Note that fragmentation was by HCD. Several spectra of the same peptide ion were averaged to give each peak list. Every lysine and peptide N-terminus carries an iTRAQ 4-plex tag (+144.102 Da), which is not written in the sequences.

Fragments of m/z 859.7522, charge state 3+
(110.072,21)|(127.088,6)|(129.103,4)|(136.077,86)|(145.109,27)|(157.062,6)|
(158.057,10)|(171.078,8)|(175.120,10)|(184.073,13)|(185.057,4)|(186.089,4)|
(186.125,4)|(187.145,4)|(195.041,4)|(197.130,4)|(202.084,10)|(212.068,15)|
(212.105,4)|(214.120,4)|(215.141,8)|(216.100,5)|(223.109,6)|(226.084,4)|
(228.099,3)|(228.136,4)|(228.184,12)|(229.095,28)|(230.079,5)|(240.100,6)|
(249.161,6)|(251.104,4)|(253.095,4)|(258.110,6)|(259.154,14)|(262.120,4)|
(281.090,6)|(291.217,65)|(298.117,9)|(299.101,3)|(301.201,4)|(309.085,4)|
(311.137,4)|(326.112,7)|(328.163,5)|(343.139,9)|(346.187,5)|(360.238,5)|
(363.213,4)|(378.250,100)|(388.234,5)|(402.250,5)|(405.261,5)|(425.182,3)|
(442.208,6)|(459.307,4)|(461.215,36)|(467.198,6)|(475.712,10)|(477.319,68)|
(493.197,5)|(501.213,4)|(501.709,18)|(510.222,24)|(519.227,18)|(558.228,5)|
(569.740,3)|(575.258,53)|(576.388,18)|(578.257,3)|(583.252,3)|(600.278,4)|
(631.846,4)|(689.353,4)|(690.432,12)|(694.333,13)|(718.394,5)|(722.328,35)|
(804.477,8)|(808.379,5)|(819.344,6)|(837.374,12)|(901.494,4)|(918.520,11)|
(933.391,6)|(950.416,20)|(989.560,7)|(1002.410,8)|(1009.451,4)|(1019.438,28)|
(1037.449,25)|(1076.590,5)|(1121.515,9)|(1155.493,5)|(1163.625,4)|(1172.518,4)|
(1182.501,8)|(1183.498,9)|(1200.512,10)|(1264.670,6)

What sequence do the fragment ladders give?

Taking the precursor at m/z 859.7522 with its charge of 3+, we get a neutral mass of 2576.235 Da.

Reading the y ions from the C-terminus, with water plus a proton (19.018) as the start:
y1 291.217: +272.199 = K(+144.10)
y2 378.250: +87.033 = S
y3 477.319: +99.069 = V
y4 576.388: +99.069 = V
y5 690.432: +114.044 = N
y6 804.477: +114.045 = N
y7 918.520: +114.043 = N
y8 989.560: +71.040 = A
y9 1076.590: +87.030 = S
y10 1163.625: +87.035 = S
y11 1264.670: +101.045 = T
Last y -> MH+ (whole peptide): 1312.57 = a stretch that the mass alone does not identify

b series, read from the N-terminus, beginning at a proton (1.007):
b1 259.154: +258.147 = N with the terminal +144.10
b2 346.187: +87.033 = S
b3 461.215: +115.028 = D
b4 575.258: +114.043 = N
b5 722.328: +147.070 = F
b7 950.416: +228.088 = possibly M + P, or N + N
b8 1037.449: +87.033 = S
b9 1200.512: +163.063 = Y

The complement of y 1264.670 lies 113.07 from b 1200.512: L/I

These singly charged ions give only part of the sequence: NSDNF[228.088 Da]SYLTSSANNNVVSK. L stands for leucine or isoleucine, which have the same mass.

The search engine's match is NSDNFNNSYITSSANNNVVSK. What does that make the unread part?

228.088 = NN (calculated 228.086)
Calculated mass 2576.235 Da; observed 2576.235 Da.

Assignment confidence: very high, 99%
Matched peaks:
- y(1), 291.22
- y(2), 378.25
- y(3), 477.32
- y(4), 576.39
- y(5), 690.43
- y(6), 804.48
- y(7), 918.52
- y(8), 989.56
- y(9), 1076.59
- y(10), 1163.63
- y(11), 1264.67
- b(1), 259.15
- b(2), 346.19
- b(3), 461.22
- b(4), 575.26
- b(5), 722.33
- b(7), 950.42
- b(8), 1037.45
- b(9), 1200.51
- y(2)-H2O, 360.24
- y(3)-H2O, 459.31
- y(7)-NH3, 901.49
- b(4)-NH3, 558.23
- b(6)-NH3, 819.34
- b(7)-NH3, 933.39
- b(8)-H2O, 1019.44
- b(9)-H2O, 1182.50
- a(5), 694.33
- a(8), 1009.45
- a(9), 1172.52
- int NS-H2O, 184.07
- int AN, 186.09
- int NV-CO, 186.13
- int IT-CO, 187.15
- int IT-H2O, 197.13
- int NS, 202.08
- int NV, 214.12
- int IT, 215.14
- int SY-CO, 223.11
- int NN, 229.10
- int DN, 230.08
- int SY, 251.10
- int NF, 262.12
- int NNV, 328.16
- int NNN, 343.14
- int NNNV, 442.21
- immonium Y, 136.08
- intact tag, 145.11
- b(9)-H2O isotope, 1183.50